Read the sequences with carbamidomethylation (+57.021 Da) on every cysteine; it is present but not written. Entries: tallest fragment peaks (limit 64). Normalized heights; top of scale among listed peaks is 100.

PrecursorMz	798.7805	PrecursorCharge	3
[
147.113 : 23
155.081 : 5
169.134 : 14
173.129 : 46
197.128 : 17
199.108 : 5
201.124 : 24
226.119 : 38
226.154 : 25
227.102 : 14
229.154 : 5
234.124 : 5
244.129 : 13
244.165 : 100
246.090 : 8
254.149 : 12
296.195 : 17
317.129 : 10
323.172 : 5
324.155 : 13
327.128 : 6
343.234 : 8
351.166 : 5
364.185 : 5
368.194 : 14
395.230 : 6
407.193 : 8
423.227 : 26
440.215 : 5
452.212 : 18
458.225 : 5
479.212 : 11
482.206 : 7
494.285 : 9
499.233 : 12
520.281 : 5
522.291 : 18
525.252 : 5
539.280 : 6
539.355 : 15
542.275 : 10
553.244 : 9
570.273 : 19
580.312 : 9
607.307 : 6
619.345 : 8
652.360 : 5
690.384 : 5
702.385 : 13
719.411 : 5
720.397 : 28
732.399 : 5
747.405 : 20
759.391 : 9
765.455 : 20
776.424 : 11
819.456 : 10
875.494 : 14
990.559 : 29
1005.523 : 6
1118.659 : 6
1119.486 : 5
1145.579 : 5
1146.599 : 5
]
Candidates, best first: {"SLYDKLVADGTIKPQPEPVVPK": "99%"}
PTMs: none
Formula: C110H180N26O33
Backbone bonds with an ion: 14 of 21
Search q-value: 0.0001
Matched peaks:
244.165 → y2
173.129 → a2
226.119 → int PQ
990.559 → y9
720.397 → b6
423.227 → int PEPV
226.154 → y2-H2O
201.124 → b2
147.113 → y1
765.455 → y7
452.212 → int PQPE
522.291 → int PEPVV
197.128 → int PV
296.195 → int PVV
539.355 → y5
875.494 → y8-H2O
227.102 → int PE
169.134 → int PV-CO
702.385 → b6-H2O
324.155 → int PEP
244.129 → int DK
479.212 → b4
819.456 → b7
343.234 → y3
407.193 → int YDK
619.345 → int PEPVVP
1118.659 → y10
1005.523 → b9
607.307 → b5
364.185 → b3
199.108 → int PE-CO
1145.579 → b11-H2O
323.172 → int PQP

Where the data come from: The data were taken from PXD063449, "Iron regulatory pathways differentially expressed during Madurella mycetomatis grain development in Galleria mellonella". The sample comes from Madurella mycetomatis. Sample details: strain: MM55; material: mycelia; treatment: iron limitation; time: 7 days; medium: iron-deplete yeast nitrogen base with glucose and glutamine, pH 6.5; extract: SDS lysate, FASP tryptic digest. Proteins were proteolysed with trypsin. Spectra were acquired by HCD fragmentation; the instrument was Q Exactive.